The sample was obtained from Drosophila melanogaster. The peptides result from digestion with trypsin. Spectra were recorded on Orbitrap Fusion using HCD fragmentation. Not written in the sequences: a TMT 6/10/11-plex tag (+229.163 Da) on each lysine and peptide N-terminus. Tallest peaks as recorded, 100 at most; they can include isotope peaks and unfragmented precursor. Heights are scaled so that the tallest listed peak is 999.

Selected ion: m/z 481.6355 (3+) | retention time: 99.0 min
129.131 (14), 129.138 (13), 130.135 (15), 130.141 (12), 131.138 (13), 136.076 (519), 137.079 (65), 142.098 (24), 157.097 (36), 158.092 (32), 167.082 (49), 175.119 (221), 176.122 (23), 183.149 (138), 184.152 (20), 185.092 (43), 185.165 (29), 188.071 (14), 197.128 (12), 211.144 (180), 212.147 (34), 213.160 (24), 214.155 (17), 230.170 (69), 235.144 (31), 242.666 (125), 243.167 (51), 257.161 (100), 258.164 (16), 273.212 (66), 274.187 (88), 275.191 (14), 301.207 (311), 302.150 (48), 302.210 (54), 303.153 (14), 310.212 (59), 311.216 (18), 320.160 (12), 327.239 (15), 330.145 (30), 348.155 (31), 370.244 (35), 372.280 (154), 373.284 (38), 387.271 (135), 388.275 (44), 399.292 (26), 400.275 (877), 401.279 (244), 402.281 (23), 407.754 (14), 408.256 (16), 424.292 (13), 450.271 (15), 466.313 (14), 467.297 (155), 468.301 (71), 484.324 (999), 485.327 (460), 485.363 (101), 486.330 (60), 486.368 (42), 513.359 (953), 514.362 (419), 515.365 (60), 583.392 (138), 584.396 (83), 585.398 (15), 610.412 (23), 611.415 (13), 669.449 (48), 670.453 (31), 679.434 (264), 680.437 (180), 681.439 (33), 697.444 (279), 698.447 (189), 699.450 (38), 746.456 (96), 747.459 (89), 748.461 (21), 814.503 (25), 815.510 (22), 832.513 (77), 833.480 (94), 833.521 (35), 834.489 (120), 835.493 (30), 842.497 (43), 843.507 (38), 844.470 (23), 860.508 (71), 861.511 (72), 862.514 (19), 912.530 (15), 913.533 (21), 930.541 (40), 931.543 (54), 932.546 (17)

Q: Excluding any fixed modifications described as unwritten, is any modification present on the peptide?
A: No, there is none to report.

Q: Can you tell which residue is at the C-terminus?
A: Arginine, symbol R.

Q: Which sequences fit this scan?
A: AVIPSYVPLVR
Probability correct: 0.99

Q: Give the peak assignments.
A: 484.324 is y4; 513.359 is b3; 400.275 is b2; 136.076 is imm Y; 485.327 is y4+i; 514.362 is b3+i; 301.207 is b1; 697.444 is b5; 679.434 is b5-18; 401.279 is b2+i; 175.119 is y1; 698.447 is b5+i; 211.144 is int IP; 680.437 is b5-18+i; 467.297 is y4-17; 372.280 is a2; 183.149 is int IP-28; 583.392 is y5; 387.271 is y3; 242.666 is y4^2; 485.363 is a3; 257.161 is y2-17; 746.456 is y6; 833.480 is y7; 747.459 is y6+i; 274.187 is y2; 584.396 is y5+i; 832.513 is a6; 861.511 is b6+i; 468.301 is y4-17+i; 860.508 is b6; 230.170 is cleaved tag; 273.212 is a1; 137.079 is imm Y+i; 486.330 is y4+2i; 515.365 is b3+2i; 310.212 is int VIP; 302.210 is b1+i; 243.167 is y4^2+i; 167.082 is int PS-18; 669.449 is a5; 388.275 is y3+i; 185.092 is int PS; 842.497 is b6-18; 486.368 is a3+i; 930.541 is y8; 373.284 is a2+i; 699.450 is b5+2i; 843.507 is b6-18+i; 157.097 is int PS-28; 833.521 is a6+i; 370.244 is y3-17; 212.147 is int IP+i; 681.439 is b5-18+2i; 158.092 is y1-17; 348.155 is int PSY; 670.453 is a5+i; 330.145 is int PSY-18; 185.165 is int VI-28; 213.160 is int VI; 176.122 is y1+i; 610.412 is b4; 402.281 is b2+2i; 748.461 is y6+2i; 184.152 is int IP-28+i; 862.514 is b6+2i; 311.216 is int VIP+i; 258.164 is y2-17+i; 130.135 is reporter; 912.530 is y8-18; 585.398 is y5+2i; 466.313 is y4-18; 275.191 is y2+i; 129.131 is reporter; 129.138 is reporter; 611.415 is b4+i; 131.138 is reporter; 130.141 is reporter; 197.128 is int VP

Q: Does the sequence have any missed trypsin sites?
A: It has none.